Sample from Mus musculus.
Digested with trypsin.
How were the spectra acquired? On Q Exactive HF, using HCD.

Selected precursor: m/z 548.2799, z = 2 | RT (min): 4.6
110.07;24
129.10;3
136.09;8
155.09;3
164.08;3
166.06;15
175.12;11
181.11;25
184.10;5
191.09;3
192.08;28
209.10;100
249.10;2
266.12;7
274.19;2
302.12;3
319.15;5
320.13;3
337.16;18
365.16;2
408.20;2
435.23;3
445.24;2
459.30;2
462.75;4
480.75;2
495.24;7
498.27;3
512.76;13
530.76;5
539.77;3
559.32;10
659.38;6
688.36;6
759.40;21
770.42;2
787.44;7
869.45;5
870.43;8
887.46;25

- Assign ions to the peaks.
  175.12 y1
274.19 y2
559.32 y4
688.36 y5
759.40 y6
887.46 y7
512.76 y8++
209.10 b2
337.16 b3
408.20 b4
869.45 y7-H2O
870.43 y7-NH3
435.23 y7-H2O++
191.09 b2-H2O
319.15 b3-H2O
320.13 b3-NH3
181.11 a2
539.77 precursor-NH3++
266.12 internal HQ
110.07 imm(H)

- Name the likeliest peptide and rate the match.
  AHQAEGK[Succinyl]VR
Confidence in the match: 0.99
Could also be: nothing close

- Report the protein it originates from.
  Peroxiredoxin-5, mitochondrial (Prdx5, P99029), residues 136 to 144.

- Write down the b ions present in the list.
  b2, b3 and b4.

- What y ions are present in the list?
  y1, y2, y4, y5, y6, y7 and y8.

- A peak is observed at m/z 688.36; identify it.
  The signal at m/z 688.36 corresponds to y5, namely the last 5 residues (EGKVR), charge 1+.